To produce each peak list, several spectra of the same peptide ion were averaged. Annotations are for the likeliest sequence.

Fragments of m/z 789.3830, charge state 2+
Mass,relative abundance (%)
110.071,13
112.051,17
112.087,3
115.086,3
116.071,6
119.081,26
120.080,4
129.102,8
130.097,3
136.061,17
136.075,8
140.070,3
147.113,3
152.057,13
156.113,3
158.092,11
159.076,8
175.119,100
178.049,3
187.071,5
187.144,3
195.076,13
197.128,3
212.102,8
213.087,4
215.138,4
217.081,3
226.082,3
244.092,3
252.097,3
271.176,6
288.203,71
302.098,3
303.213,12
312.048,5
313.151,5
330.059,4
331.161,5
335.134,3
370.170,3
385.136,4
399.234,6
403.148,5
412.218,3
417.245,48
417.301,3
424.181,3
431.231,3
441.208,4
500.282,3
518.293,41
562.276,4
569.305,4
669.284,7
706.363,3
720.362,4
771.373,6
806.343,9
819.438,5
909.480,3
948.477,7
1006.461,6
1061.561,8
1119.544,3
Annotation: 175.119 (y1), 288.203 (y2), 417.245 (y3), 518.293 (y4), 669.284 (y5), 806.343 (y6), 1006.461 (y8), 1119.544 (y9), 331.161 (b3), 909.480 (b9), 158.092 (y1-NH3), 271.176 (y2-NH3), 399.234 (y3-H2O), 500.282 (y4-H2O), 212.102 (b2-H2O), 213.087 (b2-NH3), 313.151 (b3-H2O), 370.170 (b4-H2O), 441.208 (b5-H2O), 159.076 (int. TG), 110.071 (imm. H), 112.087 (imm. R-NH3)
Plausible peptides:
  TQTGALSIHC(triox)TELR, very high, 99%
Molecular formula: C63H108N20O25S
Explained intensity: 60%
Cleavages seen: 9 of 13

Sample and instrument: Sample: Escherichia coli. Fragmentation = HCD.